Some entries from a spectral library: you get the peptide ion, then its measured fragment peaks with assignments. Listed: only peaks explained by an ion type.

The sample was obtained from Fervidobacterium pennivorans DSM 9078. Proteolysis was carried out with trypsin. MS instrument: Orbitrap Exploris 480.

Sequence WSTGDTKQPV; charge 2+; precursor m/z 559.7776
(159.091, 100%) "imm W"
(197.129, 2%) "y2-H2O+"
(215.139, 90%) "y2+"
(246.124, 7%) "a2+"
(256.108, 3%) "b2-H2O+"
(274.119, 9%) "b2+"
(325.187, 7%) "y3-H2O+"
(326.171, 4%) "y3-NH3+"
(340.200, 2%) "int(TKQ-H2O)"
(343.196, 3%) "y3+"
(357.153, 5%) "b3-H2O+"
(358.210, 6%) "int(TKQ)"
(375.152, 4%) "int(TGDT)"
(471.290, 2%) "y4+"
(473.234, 2%) "int(DTKQ)"
(555.318, 3%) "y5-NH3+"
(687.357, 4%) "y6+"
(744.384, 4%) "y7+"
(776.357, 6%) "b7+"
(828.415, 2%) "y8-NH3+"
(845.440, 6%) "y8+"
(886.406, 6%) "b8-H2O+"
(887.392, 12%) "b8-NH3+"
(904.411, 8%) "b8+"
(915.432, 3%) "y9-NH3+"
(932.475, 6%) "y9+"
Certainty: confident, 99%

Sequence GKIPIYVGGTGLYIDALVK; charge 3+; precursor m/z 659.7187
(129.102, 67%) "y1-H2O+"
(130.087, 10%) "y1-NH3+"
(136.076, 100%) "imm Y"
(147.113, 22%) "y1+"
(186.124, 46%) "b2+"
(246.181, 15%) "y2+"
(281.197, 18%) "b3-H2O+"
(299.208, 25%) "b3+"
(300.156, 23%) "int(IDA)"
(359.265, 7%) "y3+"
(374.208, 27%) "int(PIY)"
(392.181, 7%) "int(YID)"
(430.302, 17%) "y4+"
(463.216, 11%) "int(YIDA)"
(509.344, 11%) "b5+"
(545.330, 31%) "y5+"
(821.476, 69%) "y7+"
(934.564, 11%) "y8+"
(1043.588, 16%) "b11+"
(1156.662, 6%) "b12+"
(1188.655, 8%) "y12-H2O+"
(1206.668, 19%) "y12+"
Certainty: confident, 99%

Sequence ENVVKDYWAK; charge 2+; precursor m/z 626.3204
(129.102, 69%) "y1-H2O+"
(130.086, 47%) "y1-NH3+"
(136.076, 12%) "imm Y"
(147.113, 74%) "y1+"
(159.091, 41%) "imm W"
(186.123, 11%) "int(NV-CO)"
(200.139, 8%) "y2-H2O+"
(214.118, 6%) "int(NV)"
(216.097, 11%) "a2+"
(218.150, 51%) "y2+"
(226.082, 47%) "b2-H2O+"
(227.065, 6%) "b2-NH3+"
(228.170, 11%) "int(VK)"
(244.093, 100%) "b2+"
(244.127, 6%) "int(KD)"
(315.167, 8%) "a3+"
(325.150, 29%) "b3-H2O+"
(343.160, 42%) "b3+"
(350.149, 6%) "int(YW)"
(404.229, 24%) "y3+"
(405.710, 5%) "y6++"
(407.192, 4%) "int(KDY)"
(424.219, 5%) "b4-H2O+"
(455.244, 9%) "y7++"
(465.176, 12%) "int(DYW)"
(504.779, 9%) "y8++"
(536.213, 7%) "int(DYWA)"
(553.282, 4%) "y9-NH3++"
(561.800, 9%) "y9++"
(593.270, 11%) "int(KDYW)"
(617.316, 31%) "prec-H2O++"
(664.308, 18%) "y5-H2O+"
(667.340, 15%) "b6-H2O+"
(682.317, 35%) "y5+"
(685.354, 8%) "b6+"
(810.414, 67%) "y6+"
(830.402, 8%) "b7-H2O+"
(848.412, 8%) "b7+"
(909.480, 71%) "y7+"
(1008.550, 25%) "y8+"
(1034.501, 11%) "b8+"
(1105.537, 5%) "b9+"
Certainty: confident, 99%

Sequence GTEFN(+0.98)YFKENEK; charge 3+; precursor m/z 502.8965
(120.081, 69%) "imm F"
(129.102, 100%) "y1-H2O+"
(130.086, 22%) "y1-NH3+"
(131.081, 54%) "a2+"
(136.076, 94%) "imm Y"
(141.065, 22%) "b2-H2O+"
(147.113, 43%) "y1+"
(159.076, 35%) "b2+"
(258.145, 10%) "y2-H2O+"
(270.109, 8%) "b3-H2O+"
(397.710, 4%) "y6++"
(426.168, 7%) "int(FN(+0.98)Y)"
(479.235, 16%) "y7++"
(496.896, 5%) "prec-H2O+++"
(497.229, 9%) "prec-NH3+++"
(501.235, 6%) "y4-H2O+"
(519.245, 20%) "y4+"
(532.207, 5%) "b5-H2O+"
(536.752, 14%) "y8++"
(610.288, 22%) "y9++"
(629.337, 4%) "y5-H2O+"
(630.315, 6%) "y5-NH3+"
(647.336, 26%) "y5+"
(665.797, 15%) "y10-H2O++"
(674.809, 8%) "y10++"
(675.312, 8%) "y10++ M+1"
(776.401, 8%) "y6-H2O+"
(777.382, 6%) "y6-NH3+"
(794.403, 25%) "y6+"
(957.472, 16%) "y7+"
(1072.501, 18%) "y8+"
Certainty: confident, 99%